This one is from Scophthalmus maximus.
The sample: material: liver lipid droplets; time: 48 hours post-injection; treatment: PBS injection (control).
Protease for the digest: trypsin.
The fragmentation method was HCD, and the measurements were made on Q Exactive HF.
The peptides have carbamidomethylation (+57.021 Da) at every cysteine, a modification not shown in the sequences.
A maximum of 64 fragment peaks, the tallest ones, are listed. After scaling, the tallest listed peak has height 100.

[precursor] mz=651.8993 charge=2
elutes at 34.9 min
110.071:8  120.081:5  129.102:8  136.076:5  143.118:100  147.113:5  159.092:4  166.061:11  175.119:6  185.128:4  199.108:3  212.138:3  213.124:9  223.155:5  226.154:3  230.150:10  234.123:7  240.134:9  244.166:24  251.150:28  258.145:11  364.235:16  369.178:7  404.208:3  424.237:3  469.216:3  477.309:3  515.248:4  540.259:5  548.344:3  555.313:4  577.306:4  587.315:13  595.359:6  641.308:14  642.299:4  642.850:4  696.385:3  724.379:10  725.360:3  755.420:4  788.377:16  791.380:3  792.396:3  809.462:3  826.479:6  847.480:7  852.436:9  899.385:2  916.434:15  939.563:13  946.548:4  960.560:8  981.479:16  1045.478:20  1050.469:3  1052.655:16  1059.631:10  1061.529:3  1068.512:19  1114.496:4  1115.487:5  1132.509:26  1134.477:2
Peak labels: [(147.113, "y1 +K"), (244.166, "y2 +P"), (826.479, "y8"), (939.563, "y9 +L"), (1052.655, "y10 +L"), (595.359, "y11++ +H"), (251.150, "b2 +IH"), (364.235, "b3 +L"), (847.480, "b8"), (960.560, "b9 +L"), (1059.631, "b10 +V"), (129.102, "y1-H2O"), (226.154, "y2-H2O"), (223.155, "a2"), (110.071, "immonium H")]
Candidates, best first: {"IHLLAGQNLVPK": 0.99}
Modified residues: none | Elemental formula: C60H103N17O15 | Calculated mass: 1301.7820 Da | Precursor error: +1.6 ppm | Matched intensity: 28% | Bond coverage: 8 of 11 | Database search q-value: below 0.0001 | Order not shown by the fragments: A5-N8